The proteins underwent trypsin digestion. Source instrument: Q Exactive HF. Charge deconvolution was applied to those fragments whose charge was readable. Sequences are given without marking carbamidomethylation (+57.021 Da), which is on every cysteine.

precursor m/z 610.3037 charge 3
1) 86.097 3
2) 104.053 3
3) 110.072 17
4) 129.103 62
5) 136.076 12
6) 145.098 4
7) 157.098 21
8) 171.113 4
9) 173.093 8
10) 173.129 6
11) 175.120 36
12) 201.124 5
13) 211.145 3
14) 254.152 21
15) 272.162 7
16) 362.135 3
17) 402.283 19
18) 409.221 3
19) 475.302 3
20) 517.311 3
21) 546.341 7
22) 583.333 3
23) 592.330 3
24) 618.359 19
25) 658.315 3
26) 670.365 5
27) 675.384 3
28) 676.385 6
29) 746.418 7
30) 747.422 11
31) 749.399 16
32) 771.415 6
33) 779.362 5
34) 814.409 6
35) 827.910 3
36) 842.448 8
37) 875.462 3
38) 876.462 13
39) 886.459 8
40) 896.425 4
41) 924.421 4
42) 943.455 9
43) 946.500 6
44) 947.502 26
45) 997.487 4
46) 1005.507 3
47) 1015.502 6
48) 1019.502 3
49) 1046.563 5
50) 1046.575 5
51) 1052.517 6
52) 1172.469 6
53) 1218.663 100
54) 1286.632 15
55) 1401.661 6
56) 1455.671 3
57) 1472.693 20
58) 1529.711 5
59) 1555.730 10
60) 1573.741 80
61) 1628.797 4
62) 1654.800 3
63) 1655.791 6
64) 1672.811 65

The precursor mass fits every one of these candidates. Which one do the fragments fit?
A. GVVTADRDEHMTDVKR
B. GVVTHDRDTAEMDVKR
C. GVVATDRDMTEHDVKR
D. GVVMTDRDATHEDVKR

The answer is A. b and y ions matched in the spectrum: 16 for A, 10 for B, 12 for C and 8 for D.

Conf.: 99%
What each peak is: y1 = 175.120, y3 = 402.283, y4 = 517.311, y5 = 618.359, y6 = 749.399, y7 = 886.459, y8 = 1015.502, y10 = 1286.632, y11 = 1401.661, y12 = 1472.693, y13 = 1573.741, y14 = 1672.811, b2 = 157.098, b8 = 814.409, b9 = 943.455, b15 = 1654.800, y8-18 = 997.487, y12-17 = 1455.671, y13-18 = 1555.730, y14-17 = 1655.791, a2 = 129.103, int TA-28 = 145.098, int TA = 173.093, int VT-28 = 173.129, int VT = 201.124, int VTA-18 = 254.152, int VTA = 272.162, imm(M) = 104.053, imm(H) = 110.072